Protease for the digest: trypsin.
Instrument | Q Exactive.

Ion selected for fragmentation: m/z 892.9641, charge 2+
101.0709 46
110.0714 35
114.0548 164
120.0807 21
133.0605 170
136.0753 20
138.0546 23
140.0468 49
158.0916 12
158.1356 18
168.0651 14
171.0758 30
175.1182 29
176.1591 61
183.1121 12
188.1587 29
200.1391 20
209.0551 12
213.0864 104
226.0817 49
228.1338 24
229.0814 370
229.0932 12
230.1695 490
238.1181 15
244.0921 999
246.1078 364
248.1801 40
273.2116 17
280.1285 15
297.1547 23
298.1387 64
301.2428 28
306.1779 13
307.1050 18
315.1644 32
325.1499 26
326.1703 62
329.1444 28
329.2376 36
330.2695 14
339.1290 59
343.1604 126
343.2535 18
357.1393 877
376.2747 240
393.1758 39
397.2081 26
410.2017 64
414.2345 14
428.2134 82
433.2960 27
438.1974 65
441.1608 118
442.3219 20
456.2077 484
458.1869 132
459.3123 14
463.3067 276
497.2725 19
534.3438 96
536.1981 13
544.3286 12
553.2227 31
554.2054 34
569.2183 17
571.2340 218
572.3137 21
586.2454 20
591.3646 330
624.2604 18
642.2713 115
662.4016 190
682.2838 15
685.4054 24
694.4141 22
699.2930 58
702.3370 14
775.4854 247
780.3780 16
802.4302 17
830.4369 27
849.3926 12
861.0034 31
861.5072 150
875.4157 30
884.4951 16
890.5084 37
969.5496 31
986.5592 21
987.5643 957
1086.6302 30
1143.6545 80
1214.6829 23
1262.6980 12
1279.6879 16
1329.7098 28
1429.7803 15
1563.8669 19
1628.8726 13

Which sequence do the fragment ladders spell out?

The uncharged mass of the precursor at m/z 892.9641 (2+) is 1783.914 Da.

y ions read from the C-terminal end; the starting point is water plus a proton (19.018):
y1 376.2747: +357.2569 = K(+229.16)
y2 463.3067: +87.0320 = S
y3 534.3438: +71.0371 = A
y4 591.3646: +57.0208 = G
y5 662.4016: +71.0370 = A
y6 775.4854: +113.0838 = L/I
y7 890.5084: +115.0230 = D
y8 987.5643: +97.0559 = P
y9 1086.6302: +99.0659 = V
y10 1143.6545: +57.0243 = G
y11 1214.6829: +71.0284 = A
y12 1329.7098: +115.0269 = D
Delta mass, final y ion to intact peptide (MH+): 455.21 = an unassigned stretch

b fragments, read from the N-terminus, starting with one proton (1.007):
b1 114.0548: +113.0475 = A with the terminal +42.01
b2 229.0814: +115.0266 = D
b3 357.1393: +128.0579 = Q
b4 456.2077: +99.0684 = V
b5 571.2340: +115.0263 = D
b6 642.2713: +71.0373 = A
b7 699.2930: +57.0217 = G

Record: peptide (ac)-ADQVDAGVPDLAGASK(tmt), matched; mass 1783.915 Da, calculated. The masses do not tell L from I, so that choice is not read from the ladders.

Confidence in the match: 99%
Annotation: 376.2747 [y(1)], 463.3067 [y(2)], 534.3438 [y(3)], 591.3646 [y(4)], 662.4016 [y(5)], 775.4854 [y(6)], 890.5084 [y(7)], 987.5643 [y(8)], 1086.6302 [y(9)], 1143.6545 [y(10)], 1214.6829 [y(11)], 1329.7098 [y(12)], 114.0548 [b(1)], 229.0814 [b(2)], 357.1393 [b(3)], 456.2077 [b(4)], 571.2340 [b(5)], 642.2713 [b(6)], 699.2930 [b(7)], 969.5496 [y(8)-H2O], 339.1290 [b(3)-H2O], 438.1974 [b(4)-H2O], 553.2227 [b(5)-H2O], 554.2054 [b(5)-NH3], 624.2604 [b(6)-H2O], 329.1444 [a(3)], 428.2134 [a(4)], 200.1391 [QV-CO internal], 213.0864 [PD internal], 228.1338 [QV internal], 244.0921 [DQ internal], 326.1703 [PDL internal], 343.1604 [DQV internal], 397.2081 [PDLA internal], 458.1869 [DQVD internal], 101.0709 [imm. Q], 230.1695 [cleaved tag]